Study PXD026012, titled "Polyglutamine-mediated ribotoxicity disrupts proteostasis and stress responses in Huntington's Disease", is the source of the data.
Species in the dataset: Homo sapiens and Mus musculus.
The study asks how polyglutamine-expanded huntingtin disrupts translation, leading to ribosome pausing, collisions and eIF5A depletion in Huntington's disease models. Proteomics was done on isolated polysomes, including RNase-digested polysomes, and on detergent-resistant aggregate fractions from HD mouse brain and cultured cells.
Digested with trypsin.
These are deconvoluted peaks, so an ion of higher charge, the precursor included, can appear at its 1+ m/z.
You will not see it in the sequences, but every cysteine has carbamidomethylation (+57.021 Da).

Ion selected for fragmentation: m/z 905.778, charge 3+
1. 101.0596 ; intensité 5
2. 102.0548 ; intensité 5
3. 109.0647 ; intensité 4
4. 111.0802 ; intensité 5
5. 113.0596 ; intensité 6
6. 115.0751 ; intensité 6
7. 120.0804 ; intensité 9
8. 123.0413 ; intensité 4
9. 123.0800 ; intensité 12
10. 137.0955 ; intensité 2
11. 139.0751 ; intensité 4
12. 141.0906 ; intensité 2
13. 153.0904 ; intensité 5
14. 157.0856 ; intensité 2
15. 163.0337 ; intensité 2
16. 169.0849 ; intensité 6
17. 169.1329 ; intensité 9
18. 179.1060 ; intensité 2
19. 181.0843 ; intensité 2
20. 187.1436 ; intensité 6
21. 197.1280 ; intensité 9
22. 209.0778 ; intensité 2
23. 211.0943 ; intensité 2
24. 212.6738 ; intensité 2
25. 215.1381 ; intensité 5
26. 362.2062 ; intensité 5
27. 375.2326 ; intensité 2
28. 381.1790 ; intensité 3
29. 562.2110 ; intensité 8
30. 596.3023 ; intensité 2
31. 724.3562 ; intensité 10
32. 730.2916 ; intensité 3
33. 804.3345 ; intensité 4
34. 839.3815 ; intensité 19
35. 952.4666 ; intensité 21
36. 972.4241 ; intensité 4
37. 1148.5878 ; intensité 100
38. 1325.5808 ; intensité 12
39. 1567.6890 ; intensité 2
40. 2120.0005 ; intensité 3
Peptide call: TLFFSPAPDSFDLEPVLDSFDLSR
How sure: fairly high, 90%
Other contenders: none close
Modifications: none
Theoretical neutral mass: 2714.3116 Da
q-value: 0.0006
From protein: Selenocysteine-specific elongation factor (Eefsec, Q9JHW4)
Species: Mus musculus
Order taken from the database: T1-L2, F4-S5, P6-D12, L13-E14, P15-V16, S19-D21, L22-R24
Identified fragments:
102.05	imm. E
120.08	imm. F
187.14	a2
197.13	b2-18
215.14	b2
362.21	b3
375.23	y3
562.21	PDSFD internal
596.30	b5
724.36	y6
839.38	y7
952.47	y8
1148.59	y10
1325.58	b12
2120.00	y19